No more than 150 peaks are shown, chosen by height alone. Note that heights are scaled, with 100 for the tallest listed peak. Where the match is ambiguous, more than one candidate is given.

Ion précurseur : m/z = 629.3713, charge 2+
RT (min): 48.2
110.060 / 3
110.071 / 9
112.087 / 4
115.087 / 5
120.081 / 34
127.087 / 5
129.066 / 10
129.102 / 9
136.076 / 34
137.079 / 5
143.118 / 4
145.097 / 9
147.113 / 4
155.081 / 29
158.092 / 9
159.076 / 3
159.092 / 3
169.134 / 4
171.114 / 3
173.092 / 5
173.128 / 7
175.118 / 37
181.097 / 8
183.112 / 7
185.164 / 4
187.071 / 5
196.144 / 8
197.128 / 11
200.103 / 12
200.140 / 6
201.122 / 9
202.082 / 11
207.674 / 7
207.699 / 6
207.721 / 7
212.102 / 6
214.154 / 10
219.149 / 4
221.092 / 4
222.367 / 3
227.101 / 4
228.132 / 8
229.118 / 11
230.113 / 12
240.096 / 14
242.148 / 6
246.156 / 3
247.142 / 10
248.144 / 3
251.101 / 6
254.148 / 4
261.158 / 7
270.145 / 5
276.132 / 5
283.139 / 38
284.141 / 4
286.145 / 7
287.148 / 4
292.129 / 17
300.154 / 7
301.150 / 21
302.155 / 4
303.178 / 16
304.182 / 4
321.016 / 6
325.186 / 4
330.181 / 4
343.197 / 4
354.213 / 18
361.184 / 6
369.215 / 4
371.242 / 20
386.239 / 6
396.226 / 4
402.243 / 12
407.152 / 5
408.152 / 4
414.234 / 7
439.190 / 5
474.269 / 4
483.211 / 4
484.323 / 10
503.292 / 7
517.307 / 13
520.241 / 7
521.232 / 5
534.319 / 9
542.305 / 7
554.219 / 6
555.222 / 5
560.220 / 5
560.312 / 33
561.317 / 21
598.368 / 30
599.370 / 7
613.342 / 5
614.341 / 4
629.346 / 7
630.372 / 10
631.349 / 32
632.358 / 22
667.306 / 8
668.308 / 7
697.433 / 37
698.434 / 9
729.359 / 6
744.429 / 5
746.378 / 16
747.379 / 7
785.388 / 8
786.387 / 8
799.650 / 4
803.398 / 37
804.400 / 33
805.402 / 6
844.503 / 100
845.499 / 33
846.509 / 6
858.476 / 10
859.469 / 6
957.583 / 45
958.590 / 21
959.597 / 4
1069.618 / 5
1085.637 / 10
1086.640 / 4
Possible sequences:
  ATQIFVNLPVR: 0.99
Mods: none
Chemical formula: C58H96N16O15
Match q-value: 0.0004
Order not fixed by the main ion series: A1-T2, P9-V10
Peaks accounted for: 175.118: y(1), 371.242: y(3), 484.323: y(4), 598.368: y(5), 697.433: y(6), 844.503: y(7), 957.583: y(8), 1085.637: y(9), 173.092: b(2), 301.150: b(3), 414.234: b(4), 158.092: y(1)-NH3, 354.213: y(3)-NH3, 155.081: b(2)-H2O, 283.139: b(3)-H2O, 396.226: b(4)-H2O, 145.097: a(2), 386.239: a(4), 169.134: PV-CO internal, 197.128: PV internal, 200.140: NL-CO internal, 212.102: TQ-H2O internal, 214.154: QI-CO internal, 219.149: FV-CO internal, 228.132: NL internal, 230.113: TQ internal, 242.148: QI internal, 247.142: FV internal, 261.158: IF internal, 325.186: NLP internal, 343.197: TQI internal, 361.184: FVN internal, 474.269: IFVN internal, 112.087: imm R-NH3, 120.081: imm F, 248.144: FV internal isotope, 284.141: b(3)-H2O isotope, 302.155: b(3) isotope, 599.370: y(5) isotope, 698.434: y(6) isotope, 845.499: y(7) isotope, 846.509: y(7) 2nd isotope, 958.590: y(8) isotope, 959.597: y(8) 2nd isotope, 1086.640: y(9) isotope

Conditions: Enzymatic digestion was performed using trypsin. Fragmentation: HCD; instrument: Q Exactive.